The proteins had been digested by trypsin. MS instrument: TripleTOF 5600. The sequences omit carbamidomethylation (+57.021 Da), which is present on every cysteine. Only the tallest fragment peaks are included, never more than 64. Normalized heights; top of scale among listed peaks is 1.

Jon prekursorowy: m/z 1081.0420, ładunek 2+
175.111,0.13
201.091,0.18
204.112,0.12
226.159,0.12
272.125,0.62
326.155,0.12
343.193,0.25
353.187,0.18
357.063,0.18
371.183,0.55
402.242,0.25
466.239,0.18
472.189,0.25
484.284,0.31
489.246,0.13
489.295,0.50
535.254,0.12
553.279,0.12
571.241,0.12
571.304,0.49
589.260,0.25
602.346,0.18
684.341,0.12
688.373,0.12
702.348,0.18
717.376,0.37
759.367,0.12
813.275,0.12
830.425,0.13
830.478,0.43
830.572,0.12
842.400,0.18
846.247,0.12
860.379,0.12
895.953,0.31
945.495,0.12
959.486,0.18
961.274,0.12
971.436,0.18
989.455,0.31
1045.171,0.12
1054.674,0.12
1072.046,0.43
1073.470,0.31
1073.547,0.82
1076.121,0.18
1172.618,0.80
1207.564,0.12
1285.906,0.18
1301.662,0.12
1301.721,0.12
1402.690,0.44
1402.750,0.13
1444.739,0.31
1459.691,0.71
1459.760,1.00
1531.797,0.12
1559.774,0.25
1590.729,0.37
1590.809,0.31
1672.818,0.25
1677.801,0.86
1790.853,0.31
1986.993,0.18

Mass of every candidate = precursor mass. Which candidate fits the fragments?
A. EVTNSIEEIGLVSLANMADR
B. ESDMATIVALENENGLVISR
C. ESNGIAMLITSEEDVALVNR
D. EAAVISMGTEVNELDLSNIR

D, EAAVISMGTEVNELDLSNIR.

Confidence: 99%
Interpreted peaks:
  402.242 y3
  717.376 y6
  830.478 y7
  1073.547 y9
  1172.618 y10
  1301.662 y11
  1402.690 y12
  1459.760 y13
  1590.809 y14
  1677.801 y15
  895.953 y16^2
  945.495 y17^2
  201.091 b2
  272.125 b3
  484.284 b5
  571.304 b6
  702.348 b7
  759.367 b8
  989.455 b10
  1672.818 b16
  1986.993 b19
  353.187 b4-H2O
  684.341 b7-H2O
  842.400 b9-H2O
  971.436 b10-H2O
  1072.046 parent-H2O^2